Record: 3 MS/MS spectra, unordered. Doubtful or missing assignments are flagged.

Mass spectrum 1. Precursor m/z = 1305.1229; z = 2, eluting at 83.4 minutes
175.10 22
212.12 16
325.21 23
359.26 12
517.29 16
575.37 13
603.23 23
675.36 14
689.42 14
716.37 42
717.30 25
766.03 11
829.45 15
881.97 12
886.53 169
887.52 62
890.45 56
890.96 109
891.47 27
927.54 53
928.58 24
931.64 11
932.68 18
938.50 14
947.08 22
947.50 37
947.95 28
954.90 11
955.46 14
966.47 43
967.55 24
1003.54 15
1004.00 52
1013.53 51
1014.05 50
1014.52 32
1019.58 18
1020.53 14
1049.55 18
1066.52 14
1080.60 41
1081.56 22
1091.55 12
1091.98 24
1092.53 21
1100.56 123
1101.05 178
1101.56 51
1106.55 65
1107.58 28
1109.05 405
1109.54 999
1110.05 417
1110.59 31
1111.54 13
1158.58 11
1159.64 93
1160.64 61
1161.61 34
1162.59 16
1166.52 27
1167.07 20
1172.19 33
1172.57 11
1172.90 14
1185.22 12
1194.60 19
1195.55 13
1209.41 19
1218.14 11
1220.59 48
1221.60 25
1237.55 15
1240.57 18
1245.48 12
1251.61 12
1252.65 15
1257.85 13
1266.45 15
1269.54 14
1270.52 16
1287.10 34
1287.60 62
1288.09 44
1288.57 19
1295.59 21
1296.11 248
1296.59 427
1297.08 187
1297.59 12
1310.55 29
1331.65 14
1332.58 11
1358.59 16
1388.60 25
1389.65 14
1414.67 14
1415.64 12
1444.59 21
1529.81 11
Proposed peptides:
  [Carbamyl]-SFDPNLLHNNGHNGYPNGTSAALR (moderate, 80%)
Neutral mass: 2608.231 Da
Matched peaks:
175.10 → y1 +R
886.53 → y9
1106.55 → y11 +GY
1220.59 → y12 +N
890.45 → y17++
947.08 → y18++ +L
1109.54 → y21++ +PNL
1166.52 → y22++ +D
1296.59 → precursor-H2O++
887.52 → y9 M+1
1107.58 → y11 M+1
1221.60 → y12 M+1

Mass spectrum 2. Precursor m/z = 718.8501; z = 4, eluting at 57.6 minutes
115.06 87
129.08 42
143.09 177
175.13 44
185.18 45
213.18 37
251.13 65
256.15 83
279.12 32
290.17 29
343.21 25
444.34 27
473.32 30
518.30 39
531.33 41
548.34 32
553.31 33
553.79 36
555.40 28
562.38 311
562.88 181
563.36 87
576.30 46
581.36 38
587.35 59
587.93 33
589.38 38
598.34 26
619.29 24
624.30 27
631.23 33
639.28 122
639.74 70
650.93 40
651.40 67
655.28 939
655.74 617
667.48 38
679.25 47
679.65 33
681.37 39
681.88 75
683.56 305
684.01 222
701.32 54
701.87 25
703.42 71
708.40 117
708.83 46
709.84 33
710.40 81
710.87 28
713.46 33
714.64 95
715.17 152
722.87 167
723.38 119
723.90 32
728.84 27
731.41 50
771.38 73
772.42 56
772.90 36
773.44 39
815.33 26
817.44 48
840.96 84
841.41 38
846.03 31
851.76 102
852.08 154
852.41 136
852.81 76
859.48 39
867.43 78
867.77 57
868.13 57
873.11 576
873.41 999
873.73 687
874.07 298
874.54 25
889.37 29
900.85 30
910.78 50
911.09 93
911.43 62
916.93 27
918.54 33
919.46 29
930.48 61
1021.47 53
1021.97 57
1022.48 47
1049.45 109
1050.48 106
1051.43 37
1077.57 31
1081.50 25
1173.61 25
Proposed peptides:
  [Carbamyl]-VLPGM[Oxidation]HHPIQMKPADSEKNNAVEDR (weak, 55%)
  [Carbamyl]-VLP[Oxidation]GMHHPIQMKPADSEKNNAVEDR (very weak, 20%)
The fragments leave the site open.
Neutral mass: 2871.371 Da
Matched peaks, assuming the first:
175.13 → y1 +R
290.17 → y2 +D
518.30 → y4 +VE
589.38 → y5 +A
703.42 → y6 +N
817.44 → y7 +N
639.28 → y11++
722.87 → y13++ +PA
852.41 → y15++ +MK
840.96 → y22+++
873.41 → y23+++ +P
911.09 → y24+++ +L
143.09 → b1 +[Carbamyl]-V
256.15 → b2 +L
715.17 → b12++
115.06 → a1

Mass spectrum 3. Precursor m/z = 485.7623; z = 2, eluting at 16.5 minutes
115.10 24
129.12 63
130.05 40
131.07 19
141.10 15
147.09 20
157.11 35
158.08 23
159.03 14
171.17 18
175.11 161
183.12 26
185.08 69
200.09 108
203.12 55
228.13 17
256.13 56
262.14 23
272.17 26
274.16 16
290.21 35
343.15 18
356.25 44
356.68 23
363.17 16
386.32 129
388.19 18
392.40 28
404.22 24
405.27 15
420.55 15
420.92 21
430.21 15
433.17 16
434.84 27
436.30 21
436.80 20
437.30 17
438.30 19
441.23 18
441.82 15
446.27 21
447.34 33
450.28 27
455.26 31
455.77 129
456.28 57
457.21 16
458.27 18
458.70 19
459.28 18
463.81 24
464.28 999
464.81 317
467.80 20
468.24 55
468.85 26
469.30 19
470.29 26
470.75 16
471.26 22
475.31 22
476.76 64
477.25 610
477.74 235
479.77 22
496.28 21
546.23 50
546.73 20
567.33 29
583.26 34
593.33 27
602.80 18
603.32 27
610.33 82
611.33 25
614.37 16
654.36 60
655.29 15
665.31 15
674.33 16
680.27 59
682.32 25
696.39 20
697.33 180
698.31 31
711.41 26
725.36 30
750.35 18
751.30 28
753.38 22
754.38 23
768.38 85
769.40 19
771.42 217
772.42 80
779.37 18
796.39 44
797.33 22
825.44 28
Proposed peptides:
  [Carbamyl]-RPAQSVNR (moderate, 80%)
Neutral mass: 969.510 Da
Matched peaks:
175.11 → y1 +R
475.31 → y4 +SVN
603.32 → y5 +Q
771.42 → y7 +PA
386.32 → y7++
200.09 → b1 +[Carbamyl]-R
496.28 → b4 +PAQ
583.26 → b5 +S
682.32 → b6 +V
796.39 → b7 +N
157.11 → y1-H2O
272.17 → y2-NH3
753.38 → y7-H2O
754.38 → y7-NH3
768.38 → a7
477.74 → precursor-NH3++
772.42 → y7 M+1
797.33 → b7 M+1

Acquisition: Derived from Homo sapiens. Protein digestion was performed with trypsin. MS/MS on Orbitrap Fusion Lumos, fragmentation by HCD. Fragment masses are of low resolution, good to about 0.5 m/z.